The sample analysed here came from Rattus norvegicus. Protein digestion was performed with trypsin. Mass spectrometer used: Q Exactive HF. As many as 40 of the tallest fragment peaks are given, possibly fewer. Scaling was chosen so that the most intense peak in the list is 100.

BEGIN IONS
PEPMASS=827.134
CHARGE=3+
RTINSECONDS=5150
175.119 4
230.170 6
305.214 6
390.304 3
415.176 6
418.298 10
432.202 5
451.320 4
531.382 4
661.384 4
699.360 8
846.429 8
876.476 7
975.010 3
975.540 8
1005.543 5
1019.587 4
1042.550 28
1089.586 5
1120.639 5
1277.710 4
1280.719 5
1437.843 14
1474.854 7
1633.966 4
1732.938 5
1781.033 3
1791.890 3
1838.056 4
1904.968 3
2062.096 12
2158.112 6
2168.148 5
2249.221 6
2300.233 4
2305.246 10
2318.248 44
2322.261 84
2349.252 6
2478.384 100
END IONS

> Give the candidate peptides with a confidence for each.
1. (+304.21)-ILSEEEK(+304.21)PVFGPLPC(+57.02)R (prob. 99%)

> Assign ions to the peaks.
1042.550	y9
1437.843	b7
2062.096	y15
418.298	b1
846.429	y7
699.360	y6
1474.854	y10
305.214	intact tag
415.176	y3-NH3
1732.938	y12
432.202	y3
1005.543	b6
1633.966	b9
1838.056	b11
531.382	b2
175.119	y1
390.304	a1
975.010	y14 2+
1781.033	b10

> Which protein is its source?
E3 ubiquitin-protein ligase (Ubr2, D5MTH0), residues 1346 to 1361 (not unique: other genes encoding it, 1).

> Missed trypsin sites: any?
No missed cleavages.